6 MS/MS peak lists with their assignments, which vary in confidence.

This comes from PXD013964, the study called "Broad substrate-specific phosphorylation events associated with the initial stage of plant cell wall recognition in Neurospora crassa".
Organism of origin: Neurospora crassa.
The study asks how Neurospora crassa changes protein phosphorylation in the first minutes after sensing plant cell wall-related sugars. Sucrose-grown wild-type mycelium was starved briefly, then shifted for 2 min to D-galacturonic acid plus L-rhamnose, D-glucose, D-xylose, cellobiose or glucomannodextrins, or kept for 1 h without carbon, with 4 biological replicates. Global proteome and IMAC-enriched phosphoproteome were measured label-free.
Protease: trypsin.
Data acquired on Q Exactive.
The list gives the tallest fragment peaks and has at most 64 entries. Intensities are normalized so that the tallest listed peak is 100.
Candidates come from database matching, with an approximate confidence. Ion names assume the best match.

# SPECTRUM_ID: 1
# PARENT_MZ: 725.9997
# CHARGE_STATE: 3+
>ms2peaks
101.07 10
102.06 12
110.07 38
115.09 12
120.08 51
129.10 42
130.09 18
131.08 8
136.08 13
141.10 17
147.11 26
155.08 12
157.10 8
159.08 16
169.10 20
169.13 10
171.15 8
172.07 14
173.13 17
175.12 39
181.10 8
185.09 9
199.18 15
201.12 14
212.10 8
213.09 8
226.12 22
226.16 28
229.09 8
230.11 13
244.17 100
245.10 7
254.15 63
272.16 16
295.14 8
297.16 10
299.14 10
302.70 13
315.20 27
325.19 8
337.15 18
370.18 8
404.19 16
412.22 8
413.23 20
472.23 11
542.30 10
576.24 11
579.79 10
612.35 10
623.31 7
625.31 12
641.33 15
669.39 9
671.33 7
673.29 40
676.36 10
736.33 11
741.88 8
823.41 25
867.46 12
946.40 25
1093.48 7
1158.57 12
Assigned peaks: 147.11 y1 +K, 244.17 y2 +P, 315.20 y3 +A, 159.08 b2 +AS, 272.16 b3 +I, 129.10 y1-H2O, 130.09 y1-NH3, 226.16 y2-H2O, 254.15 b3-H2O, 131.08 a2, 102.06 E immonium, 110.07 H immonium
Call: ASILSADTDGPHSAS[Phospho]EEIAPK, 0.55 or ASILSADTDGPHS[Phospho]ASEEIAPK, 0.30 or other, 0.15
Positional isomers that this scan does not fully resolve.
Measured neutral mass: 2174.977 Da

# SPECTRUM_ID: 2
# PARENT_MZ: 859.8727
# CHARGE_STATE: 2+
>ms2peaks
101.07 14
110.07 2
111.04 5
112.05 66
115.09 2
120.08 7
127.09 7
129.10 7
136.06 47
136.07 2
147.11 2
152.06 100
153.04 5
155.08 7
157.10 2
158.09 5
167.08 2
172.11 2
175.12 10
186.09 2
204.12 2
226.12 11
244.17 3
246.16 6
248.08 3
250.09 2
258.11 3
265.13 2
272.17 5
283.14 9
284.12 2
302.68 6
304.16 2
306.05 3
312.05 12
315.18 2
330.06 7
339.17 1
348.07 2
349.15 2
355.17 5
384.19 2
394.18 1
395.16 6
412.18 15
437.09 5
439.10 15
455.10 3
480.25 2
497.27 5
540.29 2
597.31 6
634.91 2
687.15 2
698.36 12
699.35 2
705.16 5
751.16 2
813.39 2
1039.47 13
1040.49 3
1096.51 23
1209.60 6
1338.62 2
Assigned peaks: 175.12 y1 +R, 246.16 y2 +A, 155.08 b2 +GP, 283.14 b3 +Q, 412.18 b4 +E, 158.09 y1-NH3, 315.18 y3-H3PO4, 540.29 y5-H3PO4, 597.31 y6-H3PO4, 698.36 y7-H3PO4, 813.39 y8-H3PO4, 1039.47 y10-H3PO4, 1096.51 y11-H3PO4, 1209.60 y12-H3PO4, 1338.62 y13-H3PO4, 265.13 b3-H2O, 394.18 b4-H2O, 395.16 b4-NH3, 127.09 a2, 384.19 a4, 284.12 int. GPE, 355.17 int. PQE, 101.07 Q immonium
Call: GPQEIGPEDTGPQS[Phospho]AR, 0.95
Intensity explained: 31%; Taxon: Neurospora crassa; Measured neutral mass: 1717.731 Da; Order taken from the database: G1-P2, I5-S14

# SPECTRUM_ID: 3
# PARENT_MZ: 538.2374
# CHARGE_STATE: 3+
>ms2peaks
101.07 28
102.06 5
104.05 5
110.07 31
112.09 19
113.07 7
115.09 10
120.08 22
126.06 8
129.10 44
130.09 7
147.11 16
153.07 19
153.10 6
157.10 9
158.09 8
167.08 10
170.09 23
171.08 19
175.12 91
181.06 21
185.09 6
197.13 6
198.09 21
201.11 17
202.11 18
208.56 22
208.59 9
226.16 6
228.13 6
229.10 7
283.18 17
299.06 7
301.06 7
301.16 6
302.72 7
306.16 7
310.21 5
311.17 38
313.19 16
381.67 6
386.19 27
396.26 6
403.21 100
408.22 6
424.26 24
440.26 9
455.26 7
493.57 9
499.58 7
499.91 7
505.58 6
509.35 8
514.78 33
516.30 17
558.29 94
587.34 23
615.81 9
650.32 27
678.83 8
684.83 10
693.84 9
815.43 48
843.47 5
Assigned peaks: 175.12 y1 +R, 306.16 y2 +M, 403.21 y3 +P, 202.11 y3++, 516.30 y4 +I, 587.34 y5 +A, 815.43 y7 +PM, 408.22 y7++, 514.78 y9++ +GR, 558.29 y10++ +S, 615.81 y11++ +D, 158.09 y1-NH3, 386.19 y3-NH3, 650.32 y12-H3PO4++, 693.84 y13-H3PO4++, 198.09 b2-H2O, 101.07 a1, 505.58 parent-H3PO4+++, 201.11 int. PM-CO, 229.10 int. PM, 301.16 int. SGR, 104.05 M immonium, 112.09 R-NH3 immonium
Call: QSS[Phospho]DSGRPMAIPMR, 0.80 or QS[Phospho]SDSGRPMAIPMR, 0.15
Positional isomers that this scan does not fully resolve.
Taxon: Neurospora crassa; Measured neutral mass: 1611.690 Da

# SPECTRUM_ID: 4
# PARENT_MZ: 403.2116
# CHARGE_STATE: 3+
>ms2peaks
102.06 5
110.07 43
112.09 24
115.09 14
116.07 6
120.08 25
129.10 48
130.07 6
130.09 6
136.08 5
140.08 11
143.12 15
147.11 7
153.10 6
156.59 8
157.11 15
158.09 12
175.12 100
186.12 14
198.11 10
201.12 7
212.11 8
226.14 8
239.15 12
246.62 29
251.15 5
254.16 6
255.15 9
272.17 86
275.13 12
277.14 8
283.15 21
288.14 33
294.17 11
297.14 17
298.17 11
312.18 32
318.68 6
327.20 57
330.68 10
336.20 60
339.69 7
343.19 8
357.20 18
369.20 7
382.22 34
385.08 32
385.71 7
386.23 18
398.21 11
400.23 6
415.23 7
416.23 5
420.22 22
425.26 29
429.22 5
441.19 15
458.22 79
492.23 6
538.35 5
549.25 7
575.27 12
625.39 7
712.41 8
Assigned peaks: 175.12 y1 +R, 312.18 y2 +H, 156.59 y2++, 425.26 y3 +I, 538.35 y4 +L, 625.39 y5 +S, 712.41 y6 +S, 157.11 y1-H2O, 158.09 y1-NH3, 294.17 y2-H2O, 110.07 H immonium, 112.09 R-NH3 immonium
Call: KS[Phospho]SLSSLIHR, 0.55 or KSS[Phospho]LSSLIHR, 0.35 or KSSLS[Phospho]SLIHR, 0.10
Positional isomers that this scan does not fully resolve.
Taxon: Neurospora crassa; Measured neutral mass: 1206.613 Da

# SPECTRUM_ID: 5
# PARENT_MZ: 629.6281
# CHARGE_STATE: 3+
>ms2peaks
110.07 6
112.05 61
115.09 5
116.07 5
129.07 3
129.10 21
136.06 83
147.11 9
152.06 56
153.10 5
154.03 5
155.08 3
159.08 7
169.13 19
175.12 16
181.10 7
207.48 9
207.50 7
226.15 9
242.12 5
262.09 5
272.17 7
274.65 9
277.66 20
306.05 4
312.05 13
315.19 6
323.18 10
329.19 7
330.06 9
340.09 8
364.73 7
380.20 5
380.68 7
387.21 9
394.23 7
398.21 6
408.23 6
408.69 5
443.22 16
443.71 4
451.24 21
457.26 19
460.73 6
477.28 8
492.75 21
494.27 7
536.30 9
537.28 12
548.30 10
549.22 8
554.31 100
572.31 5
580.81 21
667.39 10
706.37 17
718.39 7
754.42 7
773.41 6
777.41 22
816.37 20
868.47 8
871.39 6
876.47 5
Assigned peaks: 147.11 y1 +K, 548.30 y5, 706.37 y7 +GT, 777.41 y8 +A, 876.47 y9 +V, 159.08 b2 +TG, 340.09 b3 +T[Phospho], 129.10 y1-H2O, 242.12 b3-H3PO4, 816.37 b8-H3PO4, 408.69 b8-H3PO4++
Call: TGT[Phospho]PKPAT[Phospho]PVAGTSTNVK, 0.85 or T[Phospho]GTPKPAT[Phospho]PVAGTSTNVK, 0.05
Positional isomers that this scan does not fully resolve.
Intensity explained: 15%; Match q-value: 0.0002; Taxon: Neurospora crassa; Measured neutral mass: 1885.862 Da; Order taken from the database: T1-G2, P4-P9, G12-T13, S14-V17

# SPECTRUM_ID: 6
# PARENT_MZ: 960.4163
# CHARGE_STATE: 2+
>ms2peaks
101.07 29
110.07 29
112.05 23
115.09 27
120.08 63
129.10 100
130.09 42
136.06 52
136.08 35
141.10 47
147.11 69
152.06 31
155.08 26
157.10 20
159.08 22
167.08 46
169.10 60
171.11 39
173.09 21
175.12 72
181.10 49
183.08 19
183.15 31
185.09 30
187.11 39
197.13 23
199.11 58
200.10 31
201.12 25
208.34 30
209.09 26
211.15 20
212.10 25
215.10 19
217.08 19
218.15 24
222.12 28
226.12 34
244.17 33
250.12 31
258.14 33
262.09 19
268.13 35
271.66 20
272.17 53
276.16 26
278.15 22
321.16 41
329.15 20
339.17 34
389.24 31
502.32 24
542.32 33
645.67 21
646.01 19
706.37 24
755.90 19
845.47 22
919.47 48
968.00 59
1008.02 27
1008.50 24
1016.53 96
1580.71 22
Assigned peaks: 147.11 y1 +K, 276.16 y2 +E, 389.24 y3 +L, 502.32 y4 +L, 1008.50 y8, 173.09 b2 +AT, 129.10 y1-H2O, 130.09 y1-NH3, 258.14 y2-H2O, 155.08 b2-H2O, 339.17 b4-H2O, 120.08 F immonium
Call: ATPSTTDS[Phospho]ADDFELLEK, 0.30 or ATPSTT[Phospho]DSADDFELLEK, 0.25 or ATPST[Phospho]TDSADDFELLEK, 0.15 or ATPS[Phospho]TTDSADDFELLEK, 0.15 or other, 0.15
Positional isomers that this scan does not fully resolve.
Taxon: Neurospora crassa; Measured neutral mass: 1918.818 Da